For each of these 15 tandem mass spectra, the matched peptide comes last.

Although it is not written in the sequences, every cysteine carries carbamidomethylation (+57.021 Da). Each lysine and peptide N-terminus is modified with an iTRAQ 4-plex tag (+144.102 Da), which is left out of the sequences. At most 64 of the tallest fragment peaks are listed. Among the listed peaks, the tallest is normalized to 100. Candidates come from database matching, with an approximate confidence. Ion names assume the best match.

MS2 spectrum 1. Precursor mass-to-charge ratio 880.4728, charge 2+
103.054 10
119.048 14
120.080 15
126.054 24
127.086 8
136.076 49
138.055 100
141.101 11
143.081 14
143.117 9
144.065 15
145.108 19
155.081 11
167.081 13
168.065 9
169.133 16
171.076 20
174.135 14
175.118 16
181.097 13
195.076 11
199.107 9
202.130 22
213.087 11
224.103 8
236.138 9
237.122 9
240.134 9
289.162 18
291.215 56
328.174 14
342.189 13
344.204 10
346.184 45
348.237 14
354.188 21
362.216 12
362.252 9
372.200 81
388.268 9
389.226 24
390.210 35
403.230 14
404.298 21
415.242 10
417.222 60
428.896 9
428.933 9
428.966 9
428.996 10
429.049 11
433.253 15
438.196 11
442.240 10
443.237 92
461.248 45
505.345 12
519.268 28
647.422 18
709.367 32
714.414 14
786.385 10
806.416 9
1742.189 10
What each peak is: 175.118: y1 +R, 403.230: y3 +VE, 714.414: y6 +PTI, 202.130: b1 +G, 289.162: b2 +S, 390.210: b3 +T, 461.248: b4 +A, 372.200: b3-H2O, 443.237: b4-H2O, 174.135: a1, 362.216: a3, 433.253: a4, 120.080: immonium F, 145.108: whole tag
Sequences that fit:
* GSTAPVGGGAFPTIVER [probable, 90%]
Cleavages seen: 7 of 16 | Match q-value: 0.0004 | Protein match: Protein disulfide-isomerase A6 (PDIA6, Q15084) | Residues whose order the peaks leave open: P5-F11, P12-I14, V15-E16

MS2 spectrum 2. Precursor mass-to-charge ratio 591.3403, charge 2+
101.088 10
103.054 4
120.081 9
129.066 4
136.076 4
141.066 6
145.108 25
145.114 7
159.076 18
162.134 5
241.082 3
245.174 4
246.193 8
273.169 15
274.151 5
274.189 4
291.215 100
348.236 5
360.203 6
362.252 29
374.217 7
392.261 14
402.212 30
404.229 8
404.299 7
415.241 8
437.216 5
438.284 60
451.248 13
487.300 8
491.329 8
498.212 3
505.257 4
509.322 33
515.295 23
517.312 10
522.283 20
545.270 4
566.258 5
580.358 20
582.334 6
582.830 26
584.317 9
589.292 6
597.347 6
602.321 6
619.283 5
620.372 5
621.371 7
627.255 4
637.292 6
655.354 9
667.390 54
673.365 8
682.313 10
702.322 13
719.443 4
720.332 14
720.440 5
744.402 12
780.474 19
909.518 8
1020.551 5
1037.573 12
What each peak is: 291.215: y1 +K, 438.284: y2 +F, 509.322: y3 +A, 580.358: y4 +A, 667.390: y5 +S, 780.474: y6 +I, 909.518: y7 +E, 273.169: b1 +Q, 402.212: b2 +E, 515.295: b3 +I, 673.365: b5 +SA, 744.402: b6 +A, 274.189: y1-NH3, 584.317: b4-H2O, 655.354: b5-H2O, 245.174: a1, 374.217: a2, 487.300: a3, 582.334: prec-H2O++, 582.830: prec-NH3++, 141.066: internal SA-H2O, 159.076: internal SA, 120.081: immonium F, 145.108: whole tag
Sequences that fit:
* QEISAAFK [confident, 99%]
Cleavages seen: 7 of 7 | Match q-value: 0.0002 | Protein match: Annexin A5 (ANXA5, P08758) | Residues whose order the peaks leave open: none

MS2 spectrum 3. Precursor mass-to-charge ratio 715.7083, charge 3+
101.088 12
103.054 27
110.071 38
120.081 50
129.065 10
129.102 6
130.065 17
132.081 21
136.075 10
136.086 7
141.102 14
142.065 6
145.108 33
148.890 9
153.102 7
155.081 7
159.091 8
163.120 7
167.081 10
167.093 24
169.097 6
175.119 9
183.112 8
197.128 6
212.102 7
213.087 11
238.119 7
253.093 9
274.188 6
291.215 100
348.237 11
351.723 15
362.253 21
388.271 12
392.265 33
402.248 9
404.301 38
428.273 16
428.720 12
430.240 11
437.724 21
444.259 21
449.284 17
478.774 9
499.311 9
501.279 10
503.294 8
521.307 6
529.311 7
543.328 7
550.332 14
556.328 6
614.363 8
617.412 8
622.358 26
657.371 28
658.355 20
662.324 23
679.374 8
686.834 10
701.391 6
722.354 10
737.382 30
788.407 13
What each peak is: 291.215: y1 +K, 392.265: y2 +T, 521.307: y3 +E, 622.358: y4 +T, 737.382: y5 +D, 437.724: y6++ +H, 444.259: b3 +VEA, 543.328: b4 +V, 657.371: b5 +N, 788.407: b6 +M, 274.188: y1-NH3, 503.294: y3-H2O, 428.720: y6-H2O++, 110.071: immonium H, 145.108: whole tag
Sequences that fit:
* VEAVNMAEGIIHDTETK [confident, 99%]
Cleavages seen: 10 of 16 | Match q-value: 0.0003 | Protein match: Stress-70 protein, mitochondrial (HSPA9, P38646) | Residues whose order the peaks leave open: V1-A3, A7-I11

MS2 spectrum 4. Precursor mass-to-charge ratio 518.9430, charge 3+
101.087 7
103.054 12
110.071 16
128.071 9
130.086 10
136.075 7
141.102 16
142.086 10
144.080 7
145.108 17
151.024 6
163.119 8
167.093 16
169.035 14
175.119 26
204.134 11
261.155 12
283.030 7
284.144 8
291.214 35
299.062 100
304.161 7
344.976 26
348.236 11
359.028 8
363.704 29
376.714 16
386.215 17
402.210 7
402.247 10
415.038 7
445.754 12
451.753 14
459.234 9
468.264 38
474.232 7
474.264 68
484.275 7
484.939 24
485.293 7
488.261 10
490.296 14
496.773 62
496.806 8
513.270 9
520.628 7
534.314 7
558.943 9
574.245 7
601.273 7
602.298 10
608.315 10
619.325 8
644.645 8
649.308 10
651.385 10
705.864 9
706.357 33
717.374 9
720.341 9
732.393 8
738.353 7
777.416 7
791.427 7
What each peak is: 175.119: y1 +R, 619.325: y6, 488.261: y10++, 738.353: b7, 602.298: y6-NH3, 649.308: b6-H2O, 720.341: b7-H2O, 513.270: prec-NH3+++, 145.108: whole tag
Sequences that fit:
* GFSSGSAVVSGGSRR [probable, 90%]
Cleavages seen: 4 of 14 | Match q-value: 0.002 | Protein match: Keratin, type II cytoskeletal 2 epidermal (KRT2, P35908) | Residues whose order the peaks leave open: G1-G5, S6-A7, S10-R14

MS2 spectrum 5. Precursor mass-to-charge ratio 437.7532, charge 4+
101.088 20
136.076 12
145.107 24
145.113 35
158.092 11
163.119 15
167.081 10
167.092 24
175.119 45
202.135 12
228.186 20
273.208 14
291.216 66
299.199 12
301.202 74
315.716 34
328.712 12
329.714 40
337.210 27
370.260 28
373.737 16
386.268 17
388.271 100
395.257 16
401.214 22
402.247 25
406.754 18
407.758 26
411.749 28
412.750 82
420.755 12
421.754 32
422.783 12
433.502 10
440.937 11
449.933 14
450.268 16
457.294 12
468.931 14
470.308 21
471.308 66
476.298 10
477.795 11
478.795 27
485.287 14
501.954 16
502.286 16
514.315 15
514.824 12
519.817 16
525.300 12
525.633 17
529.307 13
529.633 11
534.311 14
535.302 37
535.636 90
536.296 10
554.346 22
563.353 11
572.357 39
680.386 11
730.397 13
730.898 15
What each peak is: 175.119: y1 +R, 401.214: y3 +PE, 337.210: y4++ +K, 373.737: b4++, 449.933: b8+++, 525.300: b10+++ +PE, 158.092: y1-NH3, 450.268: b8+++ iso1, 525.633: b10+++ iso1
Sequences that fit:
* TVKEEAEKPER [probable, 90%]
Cleavages seen: 4 of 10 | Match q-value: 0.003 | Protein match: Glucosidase 2 subunit beta (PRKCSH, P14314) | Residues whose order the peaks leave open: T1-E4, E5-E7, P9-E10

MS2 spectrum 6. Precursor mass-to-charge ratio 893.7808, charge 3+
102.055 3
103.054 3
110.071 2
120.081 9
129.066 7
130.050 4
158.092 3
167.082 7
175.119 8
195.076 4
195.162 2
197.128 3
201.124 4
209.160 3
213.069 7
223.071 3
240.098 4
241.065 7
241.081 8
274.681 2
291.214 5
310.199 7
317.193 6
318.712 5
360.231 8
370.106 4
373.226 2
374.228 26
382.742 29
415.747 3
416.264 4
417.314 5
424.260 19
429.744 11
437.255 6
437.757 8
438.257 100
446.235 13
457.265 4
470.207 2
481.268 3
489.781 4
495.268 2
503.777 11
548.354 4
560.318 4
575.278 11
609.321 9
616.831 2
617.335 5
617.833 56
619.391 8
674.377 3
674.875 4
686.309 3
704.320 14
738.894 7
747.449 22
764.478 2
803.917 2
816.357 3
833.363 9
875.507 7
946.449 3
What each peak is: 175.119: y1 +R, 317.193: y3 +AA, 446.235: y4 +E, 575.278: y5 +E, 704.320: y6 +E, 833.363: y7 +E, 946.449: y8 +L, 417.314: b1 +K, 209.160: b1++, 548.354: b2 +M, 274.681: b2++, 619.391: b3 +A, 310.199: b3++, 747.449: b4 +Q, 374.228: b4++, 875.507: b5 +Q, 438.257: b5++, 503.777: b6++ +M, 560.318: b7++ +L, 617.833: b8++ +D, 674.377: b9++ +L, 738.894: b10++ +E, 158.092: y1-NH3, 686.309: y6-H2O, 816.357: y7-NH3, 429.744: b5-NH3++, 495.268: b6-NH3++, 609.321: b8-NH3++, 102.055: immonium E, 674.875: b9++ iso1
Sequences that fit:
* KMAQQMLDLEEQLEEEEAAR [confident, 99%]
Cleavages seen: 17 of 19 | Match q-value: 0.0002 | Protein match: Myosin-11 (MYH11, P35749) | Residues whose order the peaks leave open: E11-Q12

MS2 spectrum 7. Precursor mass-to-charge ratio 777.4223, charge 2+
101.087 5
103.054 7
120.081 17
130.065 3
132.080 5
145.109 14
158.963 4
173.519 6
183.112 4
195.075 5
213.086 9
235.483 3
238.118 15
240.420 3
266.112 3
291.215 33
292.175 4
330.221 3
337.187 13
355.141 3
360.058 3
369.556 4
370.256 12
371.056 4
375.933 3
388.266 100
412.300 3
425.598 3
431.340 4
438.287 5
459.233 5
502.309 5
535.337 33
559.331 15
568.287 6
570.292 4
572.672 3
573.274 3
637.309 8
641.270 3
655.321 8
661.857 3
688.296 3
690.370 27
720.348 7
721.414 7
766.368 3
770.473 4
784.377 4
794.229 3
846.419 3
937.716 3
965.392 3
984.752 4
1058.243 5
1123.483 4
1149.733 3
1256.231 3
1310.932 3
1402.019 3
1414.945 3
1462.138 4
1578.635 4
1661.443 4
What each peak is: 291.215: y1 +K, 438.287: y2 +F, 535.337: y3 +P, 721.414: y4 +W, 459.233: b3 +EAN, 573.274: b4 +N, 720.348: b5 +F, 120.081: immonium F, 145.109: whole tag
Sequences that fit:
* EANNFLWPFK [confident, 99%]
Cleavages seen: 7 of 9 | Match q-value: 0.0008 | Protein match: Large ribosomal subunit protein uL30 (RPL7, P18124) | Residues whose order the peaks leave open: E1-N3

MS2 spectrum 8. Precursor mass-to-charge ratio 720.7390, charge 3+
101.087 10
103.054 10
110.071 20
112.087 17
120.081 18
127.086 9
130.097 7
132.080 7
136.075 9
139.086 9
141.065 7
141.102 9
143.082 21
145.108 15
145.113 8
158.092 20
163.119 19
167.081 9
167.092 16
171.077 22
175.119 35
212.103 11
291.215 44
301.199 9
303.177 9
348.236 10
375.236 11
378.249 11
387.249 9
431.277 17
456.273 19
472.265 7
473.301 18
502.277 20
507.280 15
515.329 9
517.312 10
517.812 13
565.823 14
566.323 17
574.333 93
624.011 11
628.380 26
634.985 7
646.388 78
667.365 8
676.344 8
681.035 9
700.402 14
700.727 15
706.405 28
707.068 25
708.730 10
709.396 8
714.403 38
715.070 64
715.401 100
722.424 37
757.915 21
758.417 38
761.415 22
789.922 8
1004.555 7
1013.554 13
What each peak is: 175.119: y1 +R, 375.236: y3 +TV, 646.388: y6 +GTI, 761.415: y7 +D, 517.312: y8++ +K, 574.333: y9++ +N, 473.301: b3 +TAR, 1013.554: b8, 507.280: b8++, 700.402: b10++ +NK, 757.915: b11++ +D, 158.092: y1-NH3, 628.380: y6-H2O, 565.823: y9-NH3++, 456.273: b3-NH3, 667.365: b5-NH3, 715.070: prec-NH3+++, 502.277: internal DNK, 112.087: immonium R-NH3, 145.108: whole tag, 517.812: y8++ iso1, 566.323: y9-NH3++ iso1, 715.401: prec-NH3+++ iso1, 758.417: b11++ iso1
Sequences that fit:
* TARPNITDNKDGTITVR [probable, 90%]
Cleavages seen: 7 of 16 | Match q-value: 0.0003 | Protein match: Filamin-C (FLNC, Q14315) | Residues whose order the peaks leave open: T1-R3, P4-D8, G12-I14, T15-V16

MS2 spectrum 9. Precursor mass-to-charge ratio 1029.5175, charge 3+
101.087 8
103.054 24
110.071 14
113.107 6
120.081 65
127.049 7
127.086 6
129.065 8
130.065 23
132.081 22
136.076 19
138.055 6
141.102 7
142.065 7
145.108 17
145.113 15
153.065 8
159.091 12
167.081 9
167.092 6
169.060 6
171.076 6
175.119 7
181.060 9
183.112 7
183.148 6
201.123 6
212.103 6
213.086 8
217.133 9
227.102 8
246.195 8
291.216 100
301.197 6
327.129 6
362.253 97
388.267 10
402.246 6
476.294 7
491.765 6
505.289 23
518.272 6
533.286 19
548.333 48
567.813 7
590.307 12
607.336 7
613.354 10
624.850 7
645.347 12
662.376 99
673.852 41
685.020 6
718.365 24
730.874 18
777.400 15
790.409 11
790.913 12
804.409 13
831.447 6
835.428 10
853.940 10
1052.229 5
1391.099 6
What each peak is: 291.216: y1 +K, 362.253: y2 +A, 548.333: y3 +W, 662.376: y4 +N, 533.286: b4, 590.307: b5 +G, 718.365: b6 +Q, 831.447: b7 +I, 567.813: b9++ +FR, 673.852: b11++ +PD, 730.874: b12++ +N, 804.409: b13++ +F, 853.940: b14++ +V, 645.347: y4-NH3, 607.336: b10-H2O++, 505.289: a4, 129.065: internal GA, 213.086: internal PD, 327.129: internal PDN, 120.081: immonium F, 159.091: immonium W, 145.108: whole tag
Sequences that fit:
* SGPFGQIFRPDNFVFGQSGAGNNWAK [confident, 99%]
Cleavages seen: 13 of 25 | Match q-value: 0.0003 | Residues whose order the peaks leave open: S1-F4, F8-R9, P10-D11, F15-N22

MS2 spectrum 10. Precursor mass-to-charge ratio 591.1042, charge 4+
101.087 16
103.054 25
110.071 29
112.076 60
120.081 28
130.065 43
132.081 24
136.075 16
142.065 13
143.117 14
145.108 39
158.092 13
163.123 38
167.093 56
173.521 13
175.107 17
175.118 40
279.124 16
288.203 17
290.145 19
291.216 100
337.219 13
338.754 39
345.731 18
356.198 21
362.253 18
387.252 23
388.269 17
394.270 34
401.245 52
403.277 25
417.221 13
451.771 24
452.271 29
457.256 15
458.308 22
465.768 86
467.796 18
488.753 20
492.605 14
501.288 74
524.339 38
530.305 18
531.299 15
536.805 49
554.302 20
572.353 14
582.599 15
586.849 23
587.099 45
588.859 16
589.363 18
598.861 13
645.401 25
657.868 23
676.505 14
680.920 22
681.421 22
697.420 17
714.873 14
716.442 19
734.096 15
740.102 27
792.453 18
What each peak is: 291.216: y1 +K, 676.505: y3 +LK, 338.754: y3++, 403.277: y4++ +E, 467.796: y5++ +E, 524.339: y6++ +L, 588.859: y7++ +E, 645.401: y8++ +L, 680.920: y9++ +A, 716.442: y10++ +A, 337.219: b3++ +QKQ, 401.245: b4++ +Q, 465.768: b5++ +E, 501.288: b6++ +A, 536.805: b7++ +A, 657.868: b9++ +LE, 394.270: y4-H2O++, 457.256: b5-NH3++, 586.849: prec-NH3++++, 587.099: prec-NH3++++ iso1, 589.363: y7++ iso1, 681.421: y9++ iso1
Sequences that fit:
* QKQQEAALELEELKK [confident, 99%]
Cleavages seen: 11 of 14 | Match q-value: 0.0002 | Protein match: Caldesmon (CALD1, Q05682) | Residues whose order the peaks leave open: Q1-Q3, L13-K14

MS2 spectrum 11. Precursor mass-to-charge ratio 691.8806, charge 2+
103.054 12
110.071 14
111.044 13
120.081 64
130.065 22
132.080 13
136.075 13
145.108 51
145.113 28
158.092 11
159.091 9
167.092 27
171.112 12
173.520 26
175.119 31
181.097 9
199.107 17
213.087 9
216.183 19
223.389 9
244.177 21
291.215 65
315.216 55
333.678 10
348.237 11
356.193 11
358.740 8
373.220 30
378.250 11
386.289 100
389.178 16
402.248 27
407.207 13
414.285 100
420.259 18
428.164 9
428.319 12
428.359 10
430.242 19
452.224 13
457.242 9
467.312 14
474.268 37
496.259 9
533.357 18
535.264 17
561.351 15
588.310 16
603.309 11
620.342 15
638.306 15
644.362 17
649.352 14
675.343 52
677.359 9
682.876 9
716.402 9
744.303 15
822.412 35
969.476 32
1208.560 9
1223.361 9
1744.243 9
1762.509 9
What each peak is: 175.119: y1 +R, 373.220: y3 +PT, 474.268: y4 +T, 588.310: y5 +N, 675.343: y6 +S, 822.412: y7 +F, 969.476: y8 +F, 244.177: b1 +V, 315.216: b2 +A, 414.285: b3 +V, 561.351: b4 +F, 158.092: y1-NH3, 356.193: y3-NH3, 457.242: y4-NH3, 216.183: a1, 386.289: a3, 533.357: a4, 682.876: prec-H2O++, 171.112: internal AV, 181.097: internal TP-H2O, 199.107: internal TP, 120.081: immonium F
Sequences that fit:
* VAVFFSNTPTR [confident, 99%]
Cleavages seen: 9 of 10 | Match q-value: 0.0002 | Protein match: Collagen alpha-3(VI) chain (COL6A3, P12111) | Residues whose order the peaks leave open: P9-T10

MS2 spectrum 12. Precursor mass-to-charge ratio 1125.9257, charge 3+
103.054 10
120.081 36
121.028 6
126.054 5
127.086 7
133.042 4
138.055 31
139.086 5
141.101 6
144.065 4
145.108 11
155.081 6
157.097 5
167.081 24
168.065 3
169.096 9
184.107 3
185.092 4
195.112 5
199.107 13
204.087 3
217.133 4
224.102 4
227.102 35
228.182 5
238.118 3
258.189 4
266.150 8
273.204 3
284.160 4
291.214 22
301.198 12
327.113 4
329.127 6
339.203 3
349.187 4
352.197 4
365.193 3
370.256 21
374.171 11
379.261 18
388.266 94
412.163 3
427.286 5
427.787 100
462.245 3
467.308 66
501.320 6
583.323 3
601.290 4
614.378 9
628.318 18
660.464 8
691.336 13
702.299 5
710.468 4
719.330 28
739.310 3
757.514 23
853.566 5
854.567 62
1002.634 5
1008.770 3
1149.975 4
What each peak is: 291.214: y1 +K, 388.266: y2 +P, 660.464: y3 +K, 757.514: y4 +P, 379.261: y4++, 854.567: y5 +P, 427.787: y5++, 501.320: y6++ +F, 365.193: b2 +YG, 462.245: b3 +P, 719.330: b5 +PC, 273.204: y1-H2O, 370.256: y2-H2O, 691.336: a5, 127.086: internal GP-CO, 141.101: internal PA-CO, 155.081: internal GP, 157.097: internal PS-CO, 167.081: internal PS-H2O, 169.096: internal PA, 185.092: internal PS, 195.112: internal PP, 199.107: internal PE-CO, 227.102: internal PE, 266.150: internal PAP, 284.160: internal PSV, 329.127: internal CPA, 374.171: internal PEF, 412.163: internal GPPC, 467.308: internal PPK, 614.378: internal FPPK, 120.081: immonium F, 133.042: immonium C(cam), 145.108: whole tag
Sequences that fit:
* YGPPCPSCPAPEFLGGPSVFLFPPKPK [probable, 90%]
Cleavages seen: 9 of 26 | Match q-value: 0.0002 | Protein match: Immunoglobulin heavy constant gamma 4 (IGHG4, P01861) | Residues whose order the peaks leave open: Y1-G2, P4-C5, P6-L21

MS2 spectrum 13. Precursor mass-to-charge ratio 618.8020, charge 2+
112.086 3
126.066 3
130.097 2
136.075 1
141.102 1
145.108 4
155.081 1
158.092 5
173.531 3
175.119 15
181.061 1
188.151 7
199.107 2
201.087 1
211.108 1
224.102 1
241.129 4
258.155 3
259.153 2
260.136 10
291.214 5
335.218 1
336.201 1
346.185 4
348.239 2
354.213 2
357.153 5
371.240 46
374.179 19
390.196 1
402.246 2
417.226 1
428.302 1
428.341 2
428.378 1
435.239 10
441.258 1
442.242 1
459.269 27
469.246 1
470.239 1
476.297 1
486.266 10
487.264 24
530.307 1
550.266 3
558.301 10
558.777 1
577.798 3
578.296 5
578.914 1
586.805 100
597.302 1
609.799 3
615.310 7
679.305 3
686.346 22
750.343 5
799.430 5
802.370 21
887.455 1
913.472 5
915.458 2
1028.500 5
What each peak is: 175.119: y1 +R, 435.239: y3 +IM(+15.99), 550.266: y4 +D, 679.305: y5 +E, 750.343: y6 +A, 260.136: b1 +D, 374.179: b2 +N, 487.264: b3 +L, 558.301: b4 +A, 802.370: b6 +ED, 915.458: b7 +I, 158.092: y1-NH3, 258.155: y2-CH4SO, 371.240: y3-CH4SO, 417.226: y3-H2O, 486.266: y4-CH4SO, 615.310: y5-CH4SO, 686.346: y6-CH4SO, 799.430: y7-CH4SO, 913.472: y8-CH4SO, 357.153: b2-NH3, 470.239: b3-NH3, 346.185: a2, 459.269: a3, 530.307: a4, 887.455: a7, 586.805: prec-CH4SO++, 609.799: prec-H2O++, 112.086: immonium R-NH3, 145.108: whole tag
Sequences that fit:
* DNLAEDIM(+15.99)R [confident, 99%]
Cleavages seen: 8 of 8 | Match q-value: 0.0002 | Protein match: Vimentin (VIM, P08670) | Residues whose order the peaks leave open: none

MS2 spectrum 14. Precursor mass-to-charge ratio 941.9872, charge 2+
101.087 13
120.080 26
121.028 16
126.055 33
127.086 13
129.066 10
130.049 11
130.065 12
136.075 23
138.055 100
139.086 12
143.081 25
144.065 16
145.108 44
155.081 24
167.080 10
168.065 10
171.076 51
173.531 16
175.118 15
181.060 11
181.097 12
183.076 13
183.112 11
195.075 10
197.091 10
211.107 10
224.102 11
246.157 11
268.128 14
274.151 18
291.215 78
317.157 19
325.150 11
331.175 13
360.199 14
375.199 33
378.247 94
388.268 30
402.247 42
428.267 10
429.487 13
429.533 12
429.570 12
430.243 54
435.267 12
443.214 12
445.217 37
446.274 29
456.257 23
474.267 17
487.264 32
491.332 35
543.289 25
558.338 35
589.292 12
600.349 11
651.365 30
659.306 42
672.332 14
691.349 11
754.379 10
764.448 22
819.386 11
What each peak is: 291.215: y1 +K, 378.247: y2 +S, 491.332: y3 +L, 651.365: y4 +C, 764.448: y5 +L, 274.151: b1 +E, 375.199: b2 +T, 474.267: b3 +V, 819.386: b6 +SEE, 456.257: b3-H2O, 543.289: b4-H2O, 672.332: b5-H2O, 246.157: a1, 446.274: a3, 145.108: whole tag
Sequences that fit:
* ETVSEESNVLCLSK [confident, 99%]
Cleavages seen: 9 of 13 | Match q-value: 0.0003 | Protein match: Elongation factor 2 (EEF2, P13639) | Residues whose order the peaks leave open: S4-E6, S7-V9

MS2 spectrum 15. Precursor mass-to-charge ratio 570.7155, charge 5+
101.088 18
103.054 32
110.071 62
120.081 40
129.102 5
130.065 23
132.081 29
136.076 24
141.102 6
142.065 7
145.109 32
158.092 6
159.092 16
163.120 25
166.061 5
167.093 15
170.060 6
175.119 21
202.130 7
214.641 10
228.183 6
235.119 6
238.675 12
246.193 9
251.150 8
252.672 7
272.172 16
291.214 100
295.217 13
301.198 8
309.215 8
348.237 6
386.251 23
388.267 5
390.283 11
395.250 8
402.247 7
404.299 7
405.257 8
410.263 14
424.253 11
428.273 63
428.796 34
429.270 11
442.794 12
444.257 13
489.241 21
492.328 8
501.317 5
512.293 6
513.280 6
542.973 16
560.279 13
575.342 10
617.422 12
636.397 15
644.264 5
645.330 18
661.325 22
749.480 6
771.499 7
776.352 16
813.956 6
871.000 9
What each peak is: 291.214: y1 +K, 428.273: y2 +H, 214.641: y2++, 575.342: y3 +F, 252.672: b2++ +SK, 617.422: b3 +L, 309.215: b3++, 771.499: b5 +PG, 386.251: b5++, 442.794: b6++ +I, 492.328: b7++ +V, 813.956: b13++, 542.973: b13+++, 410.263: y2-H2O, 661.325: y10-NH3++, 110.071: immonium H, 120.081: immonium F, 136.076: immonium Y, 145.109: whole tag
Sequences that fit:
* SKLPGIVAEGRDDLYVSDAFHK [probable, 90%]
Cleavages seen: 9 of 21 | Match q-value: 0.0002 | Protein match: Antithrombin-III (SERPINC1, P01008) | Residues whose order the peaks leave open: S1-K2, P4-G5, A8-D13, L14-A19

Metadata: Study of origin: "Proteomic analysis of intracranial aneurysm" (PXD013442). The specimen is from Homo sapiens. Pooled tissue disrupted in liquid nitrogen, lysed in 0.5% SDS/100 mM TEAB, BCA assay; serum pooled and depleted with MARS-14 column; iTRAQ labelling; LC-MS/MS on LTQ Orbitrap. Recorded for this sample: material: brain vessel tissue; groups in itraq mix: control and three intracranial aneurysm subgroups (pooled). Enzymatic digestion was performed using trypsin. The instrument in this experiment was LTQ Orbitrap; ions were fragmented by HCD.